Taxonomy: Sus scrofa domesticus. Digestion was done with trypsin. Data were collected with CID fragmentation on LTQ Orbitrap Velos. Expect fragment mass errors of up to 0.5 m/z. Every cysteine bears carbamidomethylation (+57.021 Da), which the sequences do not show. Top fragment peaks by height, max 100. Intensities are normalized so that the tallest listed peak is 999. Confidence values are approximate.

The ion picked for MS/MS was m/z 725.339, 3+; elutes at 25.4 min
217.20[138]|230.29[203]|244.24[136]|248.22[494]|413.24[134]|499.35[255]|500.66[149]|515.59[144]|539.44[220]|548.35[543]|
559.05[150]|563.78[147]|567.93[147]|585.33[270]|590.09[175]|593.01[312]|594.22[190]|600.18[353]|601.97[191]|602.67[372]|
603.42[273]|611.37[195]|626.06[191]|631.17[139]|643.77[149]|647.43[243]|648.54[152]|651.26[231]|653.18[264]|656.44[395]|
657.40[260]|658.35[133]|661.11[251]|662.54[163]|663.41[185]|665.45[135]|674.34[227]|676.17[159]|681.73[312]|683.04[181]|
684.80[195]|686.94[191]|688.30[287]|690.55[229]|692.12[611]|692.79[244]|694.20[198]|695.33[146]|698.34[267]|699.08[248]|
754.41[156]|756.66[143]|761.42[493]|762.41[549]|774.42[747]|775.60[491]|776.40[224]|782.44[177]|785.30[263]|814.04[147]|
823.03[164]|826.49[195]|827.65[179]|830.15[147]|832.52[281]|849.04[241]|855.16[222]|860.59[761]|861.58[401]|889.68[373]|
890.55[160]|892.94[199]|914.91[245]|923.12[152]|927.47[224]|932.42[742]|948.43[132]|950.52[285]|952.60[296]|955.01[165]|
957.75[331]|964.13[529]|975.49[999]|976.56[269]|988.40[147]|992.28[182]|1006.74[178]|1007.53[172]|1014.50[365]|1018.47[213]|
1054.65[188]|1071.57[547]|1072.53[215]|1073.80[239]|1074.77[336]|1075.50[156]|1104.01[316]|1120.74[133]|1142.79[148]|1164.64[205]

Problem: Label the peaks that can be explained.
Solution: b3++ = 217.20 | y2 = 248.22 | b4 = 548.35 | y11++ = 600.18 | y5 = 611.37 | b5 = 647.43 | b6 = 761.42 | b14++ = 782.44 | y15++ = 814.04 | y7 = 826.49 | a7 = 832.52 | b7 = 860.59 | b7 M+1 = 861.58 | y8 = 927.47 | b17++ = 964.13 | b8 = 975.49 | b8 M+1 = 976.56 | y9 or b18++ = 1014.50 | y10 = 1071.57 | y10 M+1 = 1072.53

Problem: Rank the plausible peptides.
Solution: FREDVNVDKGSTSQM(+15.99)TDTK [99%]

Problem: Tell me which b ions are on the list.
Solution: b3, b4, b5, b6, b7, b8, b14 and b17.

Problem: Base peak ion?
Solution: Assignment for m/z 975.49: b8, i.e. the first 8 residues (FREDVNVD), charge 1+.